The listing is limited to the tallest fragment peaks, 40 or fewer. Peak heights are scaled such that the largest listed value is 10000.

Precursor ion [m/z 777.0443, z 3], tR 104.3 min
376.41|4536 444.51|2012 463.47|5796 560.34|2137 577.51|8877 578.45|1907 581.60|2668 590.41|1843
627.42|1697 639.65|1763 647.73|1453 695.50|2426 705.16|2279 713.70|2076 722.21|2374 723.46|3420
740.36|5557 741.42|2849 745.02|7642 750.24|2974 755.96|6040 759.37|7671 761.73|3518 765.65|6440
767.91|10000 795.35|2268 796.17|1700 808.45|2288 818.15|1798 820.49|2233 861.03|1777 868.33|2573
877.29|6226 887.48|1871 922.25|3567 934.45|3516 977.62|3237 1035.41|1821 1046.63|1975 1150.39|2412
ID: LTHDVELNLDYEM(ox)YNSK(tmt)
P(correct): 0.99
Competing matches: nothing close
Calculated mass: 2328.1147 Da
Error: -1.5 ppm
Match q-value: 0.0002
Species: Mus musculus
Stretches of unproven order: L1-E6, N8-L9, Y11-E12
Ion assignments: 577.51 is y3+ | 877.29 is b14++ | 463.47 is y2+ | 740.36 is y4+ | 376.41 is y1+ | 761.73 is y10++ | 977.62 is b16++ | 741.42 is y4+ 13C | 695.50 is b6+ | 722.21 is b12++ | 808.45 is b7+ | 795.35 is b13++ | 560.34 is y3-NH3+ | 444.51 is y5++ | 578.45 is y3+ 13C | 887.48 is y5+ | 590.41 is y7++ | 818.15 is y11++ | 647.73 is y8++

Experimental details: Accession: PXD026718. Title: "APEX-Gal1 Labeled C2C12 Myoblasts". Sample: Mus musculus. The sample: strain: C2C12; material: myoblast cells; treatment: APEX-galectin-1 proximity labeling; extract: streptavidin enrichment of biotinylated proteins. The digesting enzyme was trypsin. Which instrument and fragmentation? Orbitrap Fusion and CID. The fragment scans are low resolution (about ±0.5 m/z).